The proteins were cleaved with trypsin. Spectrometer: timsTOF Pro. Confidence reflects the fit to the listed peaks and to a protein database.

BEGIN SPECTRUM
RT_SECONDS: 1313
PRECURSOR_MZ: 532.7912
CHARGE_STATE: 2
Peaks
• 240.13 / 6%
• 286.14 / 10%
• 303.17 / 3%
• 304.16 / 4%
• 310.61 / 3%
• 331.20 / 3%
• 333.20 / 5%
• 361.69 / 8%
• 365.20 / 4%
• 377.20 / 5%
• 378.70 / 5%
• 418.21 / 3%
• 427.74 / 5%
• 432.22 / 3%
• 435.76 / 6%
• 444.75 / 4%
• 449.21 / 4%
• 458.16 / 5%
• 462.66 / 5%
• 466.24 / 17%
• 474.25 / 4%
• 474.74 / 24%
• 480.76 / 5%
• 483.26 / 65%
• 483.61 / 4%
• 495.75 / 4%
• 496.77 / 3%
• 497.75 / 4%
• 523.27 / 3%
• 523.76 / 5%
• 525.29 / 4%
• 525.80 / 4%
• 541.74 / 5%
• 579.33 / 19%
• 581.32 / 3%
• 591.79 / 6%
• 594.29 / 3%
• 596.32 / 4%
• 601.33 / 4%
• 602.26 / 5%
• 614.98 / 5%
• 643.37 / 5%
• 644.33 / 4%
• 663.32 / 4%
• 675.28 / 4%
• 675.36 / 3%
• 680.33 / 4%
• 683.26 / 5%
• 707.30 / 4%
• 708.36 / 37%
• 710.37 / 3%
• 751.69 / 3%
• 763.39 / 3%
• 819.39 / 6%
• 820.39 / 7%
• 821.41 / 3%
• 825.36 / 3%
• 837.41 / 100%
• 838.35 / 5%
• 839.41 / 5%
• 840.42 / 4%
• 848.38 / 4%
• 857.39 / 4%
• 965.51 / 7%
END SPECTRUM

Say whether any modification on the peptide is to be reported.
No reportable modification.

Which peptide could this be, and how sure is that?
VKEELYQR (99%)

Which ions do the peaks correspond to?
303.17 -> y2+, 466.24 -> y3+, 579.33 -> y4+, 708.36 -> y5+, 837.41 -> y6+, 965.51 -> y7+, 483.26 -> y7++, 449.21 -> y3-NH3+, 819.39 -> y6-H2O+, 820.39 -> y6-NH3+, 474.25 -> y7-H2O++, 474.74 -> y7-NH3++, 581.32 -> b5-H2O+

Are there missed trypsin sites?
Yes; the enzyme missed 1, after K2.

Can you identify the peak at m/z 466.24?
m/z 466.24 is labelled y3+, which refers to the last 3 residues (YQR), charge 1+.